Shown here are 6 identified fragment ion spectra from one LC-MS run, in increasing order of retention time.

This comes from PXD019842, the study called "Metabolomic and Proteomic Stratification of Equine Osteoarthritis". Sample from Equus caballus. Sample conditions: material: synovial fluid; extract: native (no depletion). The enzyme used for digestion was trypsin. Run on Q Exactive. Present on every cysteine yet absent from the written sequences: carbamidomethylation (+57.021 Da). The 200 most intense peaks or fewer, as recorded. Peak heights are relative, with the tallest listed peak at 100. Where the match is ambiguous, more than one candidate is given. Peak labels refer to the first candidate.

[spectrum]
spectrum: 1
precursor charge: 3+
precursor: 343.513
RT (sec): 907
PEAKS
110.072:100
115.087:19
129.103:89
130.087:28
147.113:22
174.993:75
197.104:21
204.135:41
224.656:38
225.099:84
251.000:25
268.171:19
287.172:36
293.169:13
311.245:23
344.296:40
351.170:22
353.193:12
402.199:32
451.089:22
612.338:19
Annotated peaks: 147.113 [y1]; 204.135 [y2]; 351.170 [y3]; 225.099 [b2]; 353.193 [b3]; 129.103 [y1-H2O]; 130.087 [y1-NH3]; 287.172 [y3-CH4SO]; 402.199 [y4-CH4SO]; 612.338 [y6-CH4SO]; 197.104 [a2]; 110.072 [H immonium]
Top candidate: SHKPLDM[Oxidation]GK
How sure: 0.99
Competing matches: none close
Mods: oxidation on M7
Monoisotopic mass: 1027.5121 Da
Protein match: C4a anaphylatoxin (LOC100059239, A0A9L0R7H5)
Protein positions: 615-623
Measured neutral mass: 1027.517 Da
Residues whose order the peaks leave open: S1-H2, P4-D6

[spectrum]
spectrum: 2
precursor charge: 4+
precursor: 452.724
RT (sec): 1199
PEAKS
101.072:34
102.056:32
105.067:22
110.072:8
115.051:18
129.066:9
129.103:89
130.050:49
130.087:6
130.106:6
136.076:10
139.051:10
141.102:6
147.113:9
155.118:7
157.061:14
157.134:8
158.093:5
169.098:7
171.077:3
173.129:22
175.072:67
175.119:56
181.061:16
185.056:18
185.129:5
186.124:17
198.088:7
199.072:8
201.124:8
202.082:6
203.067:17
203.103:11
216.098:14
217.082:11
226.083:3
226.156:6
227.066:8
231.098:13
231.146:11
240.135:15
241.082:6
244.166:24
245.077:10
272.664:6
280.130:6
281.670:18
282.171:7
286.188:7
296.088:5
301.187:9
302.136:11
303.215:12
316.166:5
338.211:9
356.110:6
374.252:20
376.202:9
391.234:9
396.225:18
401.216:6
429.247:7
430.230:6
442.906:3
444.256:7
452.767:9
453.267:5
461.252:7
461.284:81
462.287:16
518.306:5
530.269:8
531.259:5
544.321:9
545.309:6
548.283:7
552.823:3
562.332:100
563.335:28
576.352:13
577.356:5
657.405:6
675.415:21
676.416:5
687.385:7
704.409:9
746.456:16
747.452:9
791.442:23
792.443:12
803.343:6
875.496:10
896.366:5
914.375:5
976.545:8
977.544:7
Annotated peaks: 175.119 [y1]; 303.215 [y2]; 374.252 [y3]; 461.284 [y4]; 231.146 [y4++]; 562.332 [y5]; 281.670 [y5++]; 675.415 [y6]; 338.211 [y6++]; 746.456 [y7]; 875.496 [y8]; 976.545 [y9]; 552.823 [y10++]; 203.067 [b2]; 158.093 [y1-NH3]; 286.188 [y2-NH3]; 444.256 [y4-NH3]; 544.321 [y5-H2O]; 545.309 [y5-NH3]; 272.664 [y5-H2O++]; 657.405 [y6-H2O]; 429.247 [y8-H2O++]; 185.056 [b2-H2O]; 175.072 [a2]; 157.134 [int AL-CO]; 185.129 [int AL]; 198.088 [int SQ-H2O]; 203.103 [int TE-CO]; 216.098 [int SQ]; 217.082 [int DE-CO]; 227.066 [int DE-H2O]; 231.098 [int TE]; 245.077 [int DE]; 302.136 [int TEA]; 430.230 [int KTEA]; 101.072 [Q immonium]; 102.056 [E immonium]; 282.171 [y5++ M+1]; 462.287 [y4 M+1]; 563.335 [y5 M+1]; 676.416 [y6 M+1]; 747.452 [y7 M+1]; 977.544 [y9 M+1]
Top candidate: DSQDEEKTEALTSAKR
How sure: 0.99
Competing matches: none close
Mods: none
Monoisotopic mass: 1806.8595 Da
Measured neutral mass: 1806.867 Da
Residues whose order the peaks leave open: D1-S2, Q3-E6

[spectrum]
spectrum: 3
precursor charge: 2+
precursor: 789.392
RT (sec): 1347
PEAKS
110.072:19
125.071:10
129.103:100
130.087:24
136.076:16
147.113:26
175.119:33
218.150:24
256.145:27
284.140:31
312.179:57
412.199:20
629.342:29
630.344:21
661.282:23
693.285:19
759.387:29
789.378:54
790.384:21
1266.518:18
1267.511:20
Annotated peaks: 147.113 [y1]; 218.150 [y2]; 629.342 [y5]; 693.285 [b6]; 129.103 [y1-H2O]; 130.087 [y1-NH3]; 412.199 [int QPW]; 136.076 [Y immonium]; 630.344 [y5 M+1]
Top candidate: KGNDYDKQPWQAK
How sure: 0.90
Competing matches: none close
Mods: none
Monoisotopic mass: 1576.7634 Da
Protein match: Complement factor B (CFB, A0A3Q2IDD2)
Protein positions: 486-498
Measured neutral mass: 1576.769 Da
Residues whose order the peaks leave open: K1-D6, K7-Q8, P9-Q11

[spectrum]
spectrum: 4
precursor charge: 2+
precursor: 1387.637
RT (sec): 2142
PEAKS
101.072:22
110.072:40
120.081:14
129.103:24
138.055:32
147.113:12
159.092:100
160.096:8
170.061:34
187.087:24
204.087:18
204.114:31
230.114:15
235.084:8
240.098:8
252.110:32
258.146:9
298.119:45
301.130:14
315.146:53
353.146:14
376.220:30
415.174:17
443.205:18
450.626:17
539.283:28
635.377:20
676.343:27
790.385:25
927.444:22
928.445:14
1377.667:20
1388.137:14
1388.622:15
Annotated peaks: 147.113 [y1]; 376.220 [y3]; 539.283 [y4]; 676.343 [y5]; 790.385 [y6]; 927.444 [y7]; 1377.667 [y11]; 315.146 [b2]; 443.205 [b3]; 129.103 [y1-H2O]; 258.146 [y2-NH3]; 298.119 [b2-NH3]; 230.114 [int TQ]; 252.110 [int HN]; 301.130 [int HY]; 415.174 [int NHY]; 101.072 [Q immonium]; 110.072 [H immonium]; 120.081 [F immonium]; 159.092 [W immonium]; 160.096 [W immonium M+1]; 928.445 [y7 M+1]
Top candidate: WQQGTTFTCGVMHEALHNHYTQK
How sure: 0.90
Competing matches: none close
Mods: only the fixed ones
Monoisotopic mass: 2773.2489 Da
Protein match: Immunoglobulin gamma 1 heavy chain constant region (IGHC1, Q95M34)
Protein positions: 307-329
Measured neutral mass: 2773.259 Da
Residues whose order the peaks leave open: W1-Q2, G4-M12, H13-L16, T21-Q22

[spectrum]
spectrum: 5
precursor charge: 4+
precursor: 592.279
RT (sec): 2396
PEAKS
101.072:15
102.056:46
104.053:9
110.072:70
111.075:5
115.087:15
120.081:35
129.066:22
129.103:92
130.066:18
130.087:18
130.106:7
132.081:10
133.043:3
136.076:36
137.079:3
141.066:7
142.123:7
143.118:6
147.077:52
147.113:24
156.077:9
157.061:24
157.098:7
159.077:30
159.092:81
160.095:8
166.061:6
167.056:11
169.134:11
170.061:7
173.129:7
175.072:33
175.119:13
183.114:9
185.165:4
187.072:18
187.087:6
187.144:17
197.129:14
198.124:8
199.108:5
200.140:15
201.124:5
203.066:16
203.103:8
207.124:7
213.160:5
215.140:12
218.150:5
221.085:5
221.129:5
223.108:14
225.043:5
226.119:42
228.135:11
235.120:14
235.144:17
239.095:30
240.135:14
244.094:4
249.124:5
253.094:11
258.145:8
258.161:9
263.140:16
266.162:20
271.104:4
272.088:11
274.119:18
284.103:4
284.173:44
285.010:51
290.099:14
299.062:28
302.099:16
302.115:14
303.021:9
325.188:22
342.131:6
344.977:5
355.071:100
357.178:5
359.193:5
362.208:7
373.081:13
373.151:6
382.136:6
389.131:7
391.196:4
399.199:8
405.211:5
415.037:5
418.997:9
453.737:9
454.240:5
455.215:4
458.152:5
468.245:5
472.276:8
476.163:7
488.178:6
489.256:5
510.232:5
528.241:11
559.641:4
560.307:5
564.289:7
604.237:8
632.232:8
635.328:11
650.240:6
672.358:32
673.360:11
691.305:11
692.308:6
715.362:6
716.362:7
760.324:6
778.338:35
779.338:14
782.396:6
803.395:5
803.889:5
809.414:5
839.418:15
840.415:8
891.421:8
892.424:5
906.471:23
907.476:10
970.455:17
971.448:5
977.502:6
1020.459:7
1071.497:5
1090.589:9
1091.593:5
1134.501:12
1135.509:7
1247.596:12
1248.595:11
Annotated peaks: 147.113 [y1]; 284.173 [y2]; 399.199 [y3]; 528.241 [y4]; 691.305 [y5]; 778.338 [y6]; 891.421 [y7]; 1020.459 [y8]; 1134.501 [y9]; 1247.596 [y10]; 803.395 [y13++]; 175.072 [b2]; 290.099 [b3]; 476.163 [b5]; 129.103 [y1-H2O]; 130.087 [y1-NH3]; 266.162 [y2-H2O]; 510.232 [y4-H2O]; 760.324 [y6-H2O]; 157.061 [b2-H2O]; 272.088 [b3-H2O]; 458.152 [b5-H2O]; 147.077 [a2]; 302.099 [int DAD]; 357.178 [int LNE]; 359.193 [int TEK]; 373.151 [int ADW]; 382.136 [int EDH]; 389.131 [int SDAD]; 472.276 [int TEKL]; 488.178 [int DADW]; 102.056 [E immonium]; 110.072 [H immonium]; 136.076 [Y immonium]; 159.092 [W immonium]; 111.075 [H immonium M+1]; 130.106 [y1-H2O M+1]; 137.079 [Y immonium M+1]; 160.095 [W immonium M+1]; 692.308 [y5 M+1]; 779.338 [y6 M+1]; 892.424 [y7 M+1]; 1135.509 [y9 M+1]; 1248.595 [y10 M+1]
Top candidate: SSDADWVTEKLNEISYEDHK
How sure: 0.99
Competing matches: none close
Mods: none
Monoisotopic mass: 2365.0710 Da
Protein match: Complement factor B (CFB, A0A3Q2IDD2)
Protein positions: 329-348
Measured neutral mass: 2365.087 Da
Residues whose order the peaks leave open: A4-D5, W6-V7, T8-K10

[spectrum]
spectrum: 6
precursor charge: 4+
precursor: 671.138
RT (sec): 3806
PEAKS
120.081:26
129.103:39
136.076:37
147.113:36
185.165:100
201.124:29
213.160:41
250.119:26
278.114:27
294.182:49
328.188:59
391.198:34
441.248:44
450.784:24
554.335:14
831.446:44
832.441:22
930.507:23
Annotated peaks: 147.113 [y1]; 294.182 [y2]; 441.248 [y3]; 554.335 [y4]; 831.446 [y6]; 930.507 [y7]; 213.160 [b2]; 328.188 [b3]; 129.103 [y1-H2O]; 185.165 [a2]; 201.124 [int TV]; 250.119 [int NY-CO]; 278.114 [int NY]; 391.198 [int NYI]; 120.081 [F immonium]; 136.076 [Y immonium]
Top candidate: IVDLVKDLDKDTVLALVNYIFFK
How sure: 0.90
Competing matches: none close
Mods: none
Monoisotopic mass: 2680.5091 Da
Measured neutral mass: 2680.523 Da
Residues whose order the peaks leave open: I1-V2, L4-L16, N18-Y19